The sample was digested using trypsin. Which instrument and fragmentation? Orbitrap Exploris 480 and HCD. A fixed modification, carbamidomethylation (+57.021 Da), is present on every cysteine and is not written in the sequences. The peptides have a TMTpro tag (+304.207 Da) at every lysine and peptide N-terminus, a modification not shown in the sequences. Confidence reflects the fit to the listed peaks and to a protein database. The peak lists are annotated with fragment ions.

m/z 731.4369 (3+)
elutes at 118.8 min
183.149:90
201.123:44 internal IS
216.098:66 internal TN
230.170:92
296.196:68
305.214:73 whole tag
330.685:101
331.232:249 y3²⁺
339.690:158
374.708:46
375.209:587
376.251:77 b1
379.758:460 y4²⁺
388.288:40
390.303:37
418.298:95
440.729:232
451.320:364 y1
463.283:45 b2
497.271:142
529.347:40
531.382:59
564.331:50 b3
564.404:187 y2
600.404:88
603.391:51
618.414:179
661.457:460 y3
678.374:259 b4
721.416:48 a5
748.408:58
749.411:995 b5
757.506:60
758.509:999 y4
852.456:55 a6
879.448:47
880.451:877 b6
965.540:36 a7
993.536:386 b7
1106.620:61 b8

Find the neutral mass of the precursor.
The m/z less the proton mass (1.00728), all multiplied by 3, is 2191.289 Da.

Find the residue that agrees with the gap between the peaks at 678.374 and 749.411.
Observed difference: 71.037. Matching residue: alanine (A). Residue mass: 71.037.

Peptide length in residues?
Its length is 16 residues.

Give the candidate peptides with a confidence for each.
ASTNAMLISAGLPPLK (0.99)

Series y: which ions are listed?
y1, y2, y3 and y4.

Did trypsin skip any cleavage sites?
It has none.

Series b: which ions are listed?
b1, b2, b3, b4, b5, b6, b7 and b8.